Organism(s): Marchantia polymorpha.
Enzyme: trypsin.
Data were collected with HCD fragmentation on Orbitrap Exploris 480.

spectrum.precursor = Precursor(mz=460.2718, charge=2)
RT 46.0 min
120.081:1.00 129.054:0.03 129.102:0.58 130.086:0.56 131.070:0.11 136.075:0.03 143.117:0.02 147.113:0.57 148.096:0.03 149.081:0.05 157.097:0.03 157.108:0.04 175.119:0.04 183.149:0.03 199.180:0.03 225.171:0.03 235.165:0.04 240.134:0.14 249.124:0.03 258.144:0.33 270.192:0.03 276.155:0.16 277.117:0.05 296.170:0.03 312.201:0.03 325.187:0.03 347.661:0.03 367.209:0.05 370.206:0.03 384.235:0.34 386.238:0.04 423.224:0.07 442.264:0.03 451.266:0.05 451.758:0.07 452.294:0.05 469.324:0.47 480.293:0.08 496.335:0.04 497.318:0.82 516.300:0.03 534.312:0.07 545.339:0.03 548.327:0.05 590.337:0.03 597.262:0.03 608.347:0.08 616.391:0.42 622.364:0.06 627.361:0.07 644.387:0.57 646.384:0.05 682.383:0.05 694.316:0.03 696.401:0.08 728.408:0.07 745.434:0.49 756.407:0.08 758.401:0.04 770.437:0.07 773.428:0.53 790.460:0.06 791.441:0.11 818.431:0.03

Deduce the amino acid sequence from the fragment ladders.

The precursor's neutral mass is 918.529 Da, given m/z 460.2718 and charge 2+.

We read the y series from the C-terminus, starting from water plus a proton (19.018):
y1 147.113: +128.095 = K
y2 276.155: +129.042 = E
y3 423.224: +147.069 = F
Intact peptide (MH+) less the final y ion: 496.31 = a gap, not read here

The b ladder begins at 1.007 (a proton) and is read from the N-terminus:
b2 270.192: +269.185 = a gap that may be L/I + R (this step gives no order)
b3 384.235: +114.043 = N
b4 497.318: +113.083 = L/I
b5 644.387: +147.069 = F
b6 773.428: +129.041 = E
Step from the final b ion to the whole peptide (MH+ - H2O): 128.10 = K

Partial sequence: (269.185 Da)NLFEK. L is written for L/I.

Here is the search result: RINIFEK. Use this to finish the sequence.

Gap 269.185 -> RI (269.185)
Total: 918.529 Da calculated, 918.529 Da from the precursor.

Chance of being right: 0.99
Fragment assignments: 147.113 is y1 | 276.155 is y2 | 423.224 is y3 | 270.192 is b2 | 384.235 is b3 | 497.318 is b4 | 644.387 is b5 | 773.428 is b6 | 129.102 is y1-H2O | 130.086 is y1-NH3 | 258.144 is y2-H2O | 367.209 is b3-NH3 | 480.293 is b4-NH3 | 627.361 is b5-NH3 | 756.407 is b6-NH3 | 469.324 is a4 | 616.391 is a5 | 745.434 is a6 | 451.266 is precursor-H2O 2+ | 451.758 is precursor-NH3 2+ | 249.124 is int FE-CO | 277.117 is int FE | 120.081 is imm F